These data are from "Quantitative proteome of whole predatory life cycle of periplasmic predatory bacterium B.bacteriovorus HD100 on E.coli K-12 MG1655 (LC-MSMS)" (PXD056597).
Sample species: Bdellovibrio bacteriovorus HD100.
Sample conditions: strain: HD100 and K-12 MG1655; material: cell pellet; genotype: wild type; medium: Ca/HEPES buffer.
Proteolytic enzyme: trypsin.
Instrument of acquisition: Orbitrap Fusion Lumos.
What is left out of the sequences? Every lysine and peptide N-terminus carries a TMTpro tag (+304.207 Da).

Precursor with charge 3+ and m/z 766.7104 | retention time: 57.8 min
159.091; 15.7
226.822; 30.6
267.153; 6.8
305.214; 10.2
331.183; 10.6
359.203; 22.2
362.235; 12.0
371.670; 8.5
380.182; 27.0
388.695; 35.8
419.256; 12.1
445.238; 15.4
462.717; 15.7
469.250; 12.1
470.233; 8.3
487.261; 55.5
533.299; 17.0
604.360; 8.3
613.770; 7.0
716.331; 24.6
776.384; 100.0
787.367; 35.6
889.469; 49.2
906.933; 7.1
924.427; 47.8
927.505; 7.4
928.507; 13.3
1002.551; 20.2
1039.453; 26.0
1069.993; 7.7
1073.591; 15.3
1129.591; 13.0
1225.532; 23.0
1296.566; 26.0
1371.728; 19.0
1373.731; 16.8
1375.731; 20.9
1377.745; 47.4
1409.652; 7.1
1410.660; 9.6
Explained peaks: y3 = 359.203, y4 = 487.261, y6 = 716.331, y7 = 787.367, y8 = 924.427, y8++ = 462.717, y9 = 1039.453, y10 = 1225.532, y11 = 1296.566, y12 = 1409.652, b1 = 362.235, b2 = 419.256, b3 = 533.299, b5 = 776.384, b6 = 889.469, b7 = 1002.551, b8 = 1073.591, y4-H2O = 469.250, y4-NH3 = 470.233, immonium W = 159.091, cleaved tag = 305.214, y12 iso1 = 1410.660
Sequence: GGNQDLLAWDHANDQPSR
Conf.: 99%
Next best: none close
PTMs: only the fixed ones | Formula: C91[13C]7H149N29[15N]2O33 | Calculated monoisotopic mass: 2297.1110 Da | Error: -0.7 ppm | Matched intensity: 65% | Bond coverage: 13 of 17 | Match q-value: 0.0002 | Protein: Putative Flp pilus-assembly TadG-like N-terminal domain-containing protein (Bd0148, Q6MRD9) | Protein positions: 529-546 | Precursor neutral mass: 2297.109 Da | Order not shown by the fragments: Q4-D5, N13-D14, P16-R18